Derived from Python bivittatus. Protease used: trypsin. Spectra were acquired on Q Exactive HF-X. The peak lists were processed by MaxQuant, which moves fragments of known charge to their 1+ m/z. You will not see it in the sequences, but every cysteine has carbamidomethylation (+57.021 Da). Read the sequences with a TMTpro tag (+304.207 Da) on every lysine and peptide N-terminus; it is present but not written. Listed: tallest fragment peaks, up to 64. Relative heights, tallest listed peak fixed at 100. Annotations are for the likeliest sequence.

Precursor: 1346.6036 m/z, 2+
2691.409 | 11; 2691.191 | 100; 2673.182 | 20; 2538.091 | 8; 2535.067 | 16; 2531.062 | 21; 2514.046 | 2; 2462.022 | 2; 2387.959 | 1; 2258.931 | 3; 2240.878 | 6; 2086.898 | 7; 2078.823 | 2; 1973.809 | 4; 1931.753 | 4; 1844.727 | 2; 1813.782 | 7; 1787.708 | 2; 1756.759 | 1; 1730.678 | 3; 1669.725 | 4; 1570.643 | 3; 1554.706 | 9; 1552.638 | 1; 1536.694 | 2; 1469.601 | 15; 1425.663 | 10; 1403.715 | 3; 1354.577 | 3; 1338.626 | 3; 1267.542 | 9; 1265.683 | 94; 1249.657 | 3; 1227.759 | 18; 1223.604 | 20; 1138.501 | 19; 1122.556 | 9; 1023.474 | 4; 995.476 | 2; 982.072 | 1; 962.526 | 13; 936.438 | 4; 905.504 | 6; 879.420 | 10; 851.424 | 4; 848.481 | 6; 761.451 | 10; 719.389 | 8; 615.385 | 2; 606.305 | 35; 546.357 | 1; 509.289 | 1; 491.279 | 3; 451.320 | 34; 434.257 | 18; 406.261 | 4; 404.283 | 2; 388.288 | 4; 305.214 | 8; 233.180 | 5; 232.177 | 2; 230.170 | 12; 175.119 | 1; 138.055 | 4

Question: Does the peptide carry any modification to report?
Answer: The answer is no.

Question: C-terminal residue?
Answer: K (lysine).

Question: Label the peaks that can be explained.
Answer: y1 +K (451.32); y3 +FY (761.45); y4 +S (848.48); y5 +G (905.50); y6 +G (962.53); y7 +C (1122.56); y8 +T (1223.60); y9 +D (1338.63); y10 +S (1425.66); y11 +E (1554.71); y12 +D (1669.73); y13 +S (1756.76); y14 +G (1813.78); y15 +C (1973.81); y16 +L (2086.90); y18 +GD (2258.93); b1 +E (434.26); b2 +G (491.28); b3 +D (606.31); b4 +L (719.39); b5 +C (879.42); b6 +G (936.44); b7 +S (1023.47); b8 +D (1138.50); b9 +E (1267.54); b10 +S (1354.58); b11 +D (1469.60); b12 +T (1570.64); b13 +C (1730.68); b14 +G (1787.71); b15 +G (1844.73); b16 +S (1931.75); b17 +F (2078.82); y11-H2O (1536.69); b12-H2O (1552.64); a1 (406.26); a5 (851.42); a7 (995.48); tag ion (305.21)

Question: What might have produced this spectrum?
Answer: EGDLCGSDESDTCGGSFYK [very high]

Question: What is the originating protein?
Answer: Fibulin-2 (FBLN2, A0A9F5N5M3), residues 504 to 522.

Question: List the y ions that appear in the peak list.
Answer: y1, y3, y4, y5, y6, y7, y8, y9, y10, y11, y12, y13, y14, y15, y16 and y18.